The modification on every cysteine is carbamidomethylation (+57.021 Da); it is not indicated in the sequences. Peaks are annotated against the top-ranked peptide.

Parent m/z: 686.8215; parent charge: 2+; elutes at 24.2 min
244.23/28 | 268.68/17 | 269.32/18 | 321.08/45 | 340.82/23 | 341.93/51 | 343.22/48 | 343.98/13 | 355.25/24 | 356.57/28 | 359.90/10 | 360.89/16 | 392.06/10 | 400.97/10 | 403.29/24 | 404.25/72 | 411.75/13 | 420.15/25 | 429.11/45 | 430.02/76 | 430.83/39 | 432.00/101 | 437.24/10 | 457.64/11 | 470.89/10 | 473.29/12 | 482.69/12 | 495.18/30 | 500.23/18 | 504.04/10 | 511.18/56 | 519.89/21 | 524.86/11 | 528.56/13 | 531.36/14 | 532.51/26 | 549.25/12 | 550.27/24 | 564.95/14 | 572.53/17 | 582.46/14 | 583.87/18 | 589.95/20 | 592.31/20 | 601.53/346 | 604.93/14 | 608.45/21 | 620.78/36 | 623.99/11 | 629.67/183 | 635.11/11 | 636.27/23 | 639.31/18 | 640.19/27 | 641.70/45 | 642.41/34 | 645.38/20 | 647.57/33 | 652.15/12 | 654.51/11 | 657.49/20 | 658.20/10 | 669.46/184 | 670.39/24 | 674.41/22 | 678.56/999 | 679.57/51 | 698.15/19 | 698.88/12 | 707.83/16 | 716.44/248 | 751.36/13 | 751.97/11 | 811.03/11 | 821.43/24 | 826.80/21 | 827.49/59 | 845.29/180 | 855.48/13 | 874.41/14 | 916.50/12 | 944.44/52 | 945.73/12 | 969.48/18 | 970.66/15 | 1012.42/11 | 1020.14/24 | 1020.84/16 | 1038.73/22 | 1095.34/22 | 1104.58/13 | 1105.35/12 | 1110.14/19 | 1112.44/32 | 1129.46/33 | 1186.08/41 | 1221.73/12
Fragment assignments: 244.23 = y2, 404.25 = y3, 716.44 = y6, 845.29 = y7, 944.44 = y8, 601.53 = y10^2+, 629.67 = y11^2+, 429.11 = b4, 1129.46 = b10, 827.49 = y7-H2O, 511.18 = b5-NH3, 640.19 = b6-NH3, 1112.44 = b10-NH3
Candidate: NGPCVEPSKCPK
Est. probability: 0.99
Modifications: only the fixed ones
Elemental formula: C56H93N17O19S2
Theoretical neutral mass: 1371.6275 Da
Error: +0.7 ppm
Explained intensity: 32%
Cleavages seen: 7 of 11
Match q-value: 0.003
Source protein: Papilin (X975_21234, A0A8X6QDY1)
Protein's organism: Nephila pilipes

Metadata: Species of origin: Nephila pilipes. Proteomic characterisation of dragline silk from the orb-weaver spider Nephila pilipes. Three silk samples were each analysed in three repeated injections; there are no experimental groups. Conditions of this sample: material: dragline silk. Enzymatic digestion was performed using trypsin. MS instrument: LTQ Orbitrap. Low-resolution MS/MS; allow 0.5 m/z on fragment masses.